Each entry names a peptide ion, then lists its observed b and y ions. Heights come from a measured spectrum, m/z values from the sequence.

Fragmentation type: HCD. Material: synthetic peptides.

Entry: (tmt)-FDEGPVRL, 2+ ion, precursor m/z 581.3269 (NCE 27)
(132.1019,2) = y1;(271.1765,18) = y5^2+;(288.2030,3) = y2
(377.2386,8) = b1;(492.2656,100) = b2;(515.7796,49) = b7^2+
(541.3456,64) = y5;(621.3082,58) = b3;(670.3882,85) = y6
(678.3297,17) = b4;(785.4152,7) = y7;(874.4508,9) = b6

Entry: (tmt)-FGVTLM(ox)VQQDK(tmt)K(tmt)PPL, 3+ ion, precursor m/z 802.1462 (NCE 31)
(229.1547,14) = y2;(326.2074,67) = y3;(377.2386,14) = b1
(434.2601,10) = b2;(520.8652,100) = y5^2+;(533.3285,14) = b3
(578.3787,10) = y6^2+;(634.3762,10) = b4;(642.4080,5) = y7^2+
(683.4653,10) = y4;(706.4373,10) = y8^2+;(747.4603,14) = b5
(755.9715,5) = y9^2+;(829.4892,5) = y10^2+;(1040.1156,10) = b12^2+

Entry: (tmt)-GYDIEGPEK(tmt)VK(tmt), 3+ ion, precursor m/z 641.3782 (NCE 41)
(287.1917,17) = b1;(376.2757,37) = y1;(416.8047,11) = y3^2+
(450.2550,11) = b2;(475.3441,20) = y2;(529.8524,9) = y5^2+
(558.3631,27) = y6^2+;(565.2819,100) = b3;(622.8843,7) = y7^2+
(678.3660,18) = b4;(679.4264,12) = y8^2+;(724.3953,8) = b9^2+
(736.9399,3) = y9^2+;(773.9295,4) = b10^2+;(807.4086,27) = b5
(818.4716,2) = y10^2+;(832.6021,6) = y3;(864.4301,13) = b6
(1058.6974,6) = y5;(1090.5254,7) = b8;(1115.7189,11) = y6
(1244.7615,5) = y7

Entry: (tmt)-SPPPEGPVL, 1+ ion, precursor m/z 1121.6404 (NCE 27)
(317.2022,4) = b1;(414.2550,1) = b2;(511.3078,1) = b3
(611.3399,5) = y6;(708.3926,14) = y7;(737.4031,8) = b5
(794.4246,5) = b6;(805.4454,100) = y8;(990.5458,5) = b8

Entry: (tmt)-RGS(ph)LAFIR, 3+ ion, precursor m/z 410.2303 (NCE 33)
(175.1190,100) = y1;(193.6393,24) = b1^2+;(218.1394,11) = y3^2+
(222.1500,43) = b2^2+;(253.6579,6) = y4^2+;(288.2030,37) = y2
(305.6492,32) = b3^2+;(310.2000,1) = y5^2+;(362.1913,5) = b4^2+
(386.2713,2) = b1;(397.7098,46) = b5^2+;(435.2714,99) = y3
(443.2928,4) = b2;(471.2440,18) = b6^2+;(506.3085,89) = y4
(527.7860,3) = b7^2+;(619.3926,37) = y5

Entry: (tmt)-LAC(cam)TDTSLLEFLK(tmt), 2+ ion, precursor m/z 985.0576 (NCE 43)
(343.2543,100) = b1;(376.2757,97) = y1;(414.2914,56) = b2
(489.3598,33) = y2;(574.3220,35) = b3;(636.4282,36) = y3
(675.3697,14) = b4;(765.4708,23) = y4;(790.3967,77) = b5
(878.5549,16) = y5;(891.4443,17) = b6;(978.4764,40) = b7
(1078.6710,5) = y7;(1091.5604,28) = b8;(1179.7186,9) = y8
(1204.6445,11) = b9;(1333.6871,14) = b10;(1480.7555,4) = b11

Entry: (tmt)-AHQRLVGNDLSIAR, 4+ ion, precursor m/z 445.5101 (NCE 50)
(175.1190,91) = y1;(219.6367,10) = b2^2+;(241.4802,8) = b4^3+
(246.1561,44) = y2;(283.6660,9) = b3^2+;(301.2073,38) = b1
(359.2401,29) = y3;(361.7166,40) = b4^2+;(418.2586,8) = b5^2+
(438.2662,29) = b2;(446.2722,100) = y4;(467.7928,4) = b6^2+
(496.3036,8) = b7^2+;(553.3250,10) = b8^2+;(559.3562,4) = y5
(566.3248,13) = b3;(610.8385,5) = b9^2+

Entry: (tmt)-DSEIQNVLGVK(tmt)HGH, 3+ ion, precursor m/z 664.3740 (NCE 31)
(156.0768,100) = y1;(213.0982,14) = y2;(345.1971,25) = b1
(350.1571,10) = y3;(354.2112,5) = y4^2+;(403.7454,3) = y5^2+
(432.2561,11) = y6^2+;(488.7981,7) = y7^2+;(538.3323,2) = y8^2+
(561.2718,14) = b3;(595.3538,2) = y9^2+;(674.3558,15) = b4
(707.4150,9) = y4;(802.4144,11) = b5;(806.4835,2) = y5
(821.4824,19) = b11^2+;(863.5049,17) = y6;(890.0119,6) = b12^2+
(916.4573,14) = b6;(918.5226,8) = b13^2+;(976.5890,13) = y7
(1015.5258,7) = b7;(1128.6099,3) = b8;(1185.6312,3) = b9
(1284.6997,2) = b10

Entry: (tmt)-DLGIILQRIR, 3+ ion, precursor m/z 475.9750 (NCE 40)
(175.1190,40) = y1;(286.6850,4) = y4^2+;(288.2030,10) = y2
(343.2270,6) = y5^2+;(345.1971,21) = b1;(399.7690,8) = y6^2+
(444.3041,3) = y3;(456.3111,3) = y7^2+;(458.2812,12) = b2
(484.8218,8) = y8^2+;(515.3027,100) = b3;(541.3638,42) = y9^2+
(569.8609,16) = b8^2+;(572.3627,8) = y4;(626.4030,6) = b9^2+
(628.3867,70) = b4;(685.4468,9) = y5;(741.4708,17) = b5
(798.5308,5) = y6;(854.5549,3) = b6;(968.6364,1) = y8

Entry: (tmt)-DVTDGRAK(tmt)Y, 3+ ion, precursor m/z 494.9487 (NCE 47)
(182.0812,8) = y1;(345.1971,100) = b1;(412.2530,36) = y5^2+
(437.2350,5) = b6^2+;(444.2656,43) = b2;(520.2903,3) = y7^2+
(539.3391,29) = y2;(545.3132,25) = b3;(569.8245,7) = y8^2+
(610.3762,37) = y3;(660.3402,57) = b4;(717.3616,11) = b5
(944.4999,3) = b7

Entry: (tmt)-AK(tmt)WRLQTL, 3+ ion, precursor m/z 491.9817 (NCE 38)
(132.1019,62) = y1;(233.1496,38) = y2;(301.2073,12) = b1
(329.7362,50) = b2^2+;(422.7759,100) = b3^2+;(500.8264,12) = b4^2+
(557.3685,62) = b5^2+;(587.3689,25) = y7^2+;(630.3933,50) = y5
(816.4727,12) = y6

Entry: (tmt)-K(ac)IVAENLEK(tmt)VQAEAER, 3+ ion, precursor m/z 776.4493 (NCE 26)
(175.1190,100) = y1;(304.1616,6) = y2;(342.2363,6) = b4^2+
(375.1987,82) = y3;(400.2757,75) = b1;(406.7576,5) = b5^2+
(463.7791,6) = b6^2+;(504.2412,9) = y4;(513.3598,33) = b2
(520.3211,9) = b7^2+;(575.2784,11) = y5;(580.3353,63) = y8^2+
(612.4282,25) = b3;(644.8566,14) = y9^2+;(683.4653,11) = b4
(701.3986,19) = y10^2+;(703.3369,23) = y6;(758.4200,63) = y11^2+
(763.4713,69) = b9^2+;(802.4053,17) = y7;(812.5079,37) = b5
(813.0056,54) = b10^2+;(822.9413,12) = y12^2+;(858.4599,25) = y13^2+
(877.0349,36) = b11^2+;(907.9941,42) = y14^2+;(912.5534,21) = b12^2+
(926.5508,11) = b6;(964.5361,59) = y15^2+;(977.0747,70) = b13^2+
(1012.5933,10) = b14^2+;(1077.1145,68) = b15^2+

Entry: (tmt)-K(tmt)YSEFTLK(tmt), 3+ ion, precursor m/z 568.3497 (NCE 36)
(294.2177,27) = b1^2+;(375.7494,27) = b2^2+;(376.2757,67) = y1
(419.2654,32) = b3^2+;(483.7867,100) = b4^2+;(489.3598,47) = y2
(557.3209,41) = b5^2+;(587.4281,12) = b1;(590.4075,53) = y3
(607.8447,72) = b6^2+;(664.3867,22) = b7^2+;(837.5234,6) = b3
(866.5185,15) = y5;(953.5505,23) = y6;(966.5660,16) = b4
(1113.6345,12) = b5;(1116.6139,24) = y7;(1214.6821,14) = b6
(1327.7662,6) = b7

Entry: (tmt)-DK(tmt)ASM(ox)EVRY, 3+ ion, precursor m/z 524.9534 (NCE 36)
(182.0812,3) = y1;(345.1971,8) = b1;(351.7312,3) = b2^2+
(387.2497,4) = b3^2+;(430.7657,8) = b4^2+;(437.2507,28) = y3
(504.2834,100) = b5^2+;(566.2933,3) = y4;(568.8047,13) = b6^2+
(614.8315,1) = y8^2+;(618.3389,3) = b7^2+